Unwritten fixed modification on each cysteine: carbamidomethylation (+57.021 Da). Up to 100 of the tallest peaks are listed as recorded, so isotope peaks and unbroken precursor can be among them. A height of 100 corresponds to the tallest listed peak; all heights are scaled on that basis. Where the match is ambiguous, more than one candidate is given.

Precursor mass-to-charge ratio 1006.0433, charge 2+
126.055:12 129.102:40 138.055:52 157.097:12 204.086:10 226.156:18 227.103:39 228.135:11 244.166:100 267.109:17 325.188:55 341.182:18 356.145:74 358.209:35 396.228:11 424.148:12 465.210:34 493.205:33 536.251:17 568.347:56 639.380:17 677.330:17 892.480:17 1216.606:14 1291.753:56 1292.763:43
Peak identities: 244.17 = y2 | 358.21 = y3 | 568.35 = y5 | 639.38 = y6 | 1291.75 = y12 | 892.48 = y16++ | 157.10 = b1 | 228.14 = b2 | 325.19 = b3 | 226.16 = y2-H2O | 341.18 = y3-NH3 | 129.10 = a1 | 227.10 = int PE | 267.11 = int EH | 356.15 = int PEE | 493.21 = int PEEH | 1292.76 = y12 isotope
Peptide candidates:
1. (+43.01)-IAPEEHPVLLTEAPLNPK [0.40]
Measured neutral mass: 2010.072 Da

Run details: The sample analysed here came from Arabidopsis thaliana. For digestion, trypsin was used. These are HCD spectra acquired on Q Exactive HF.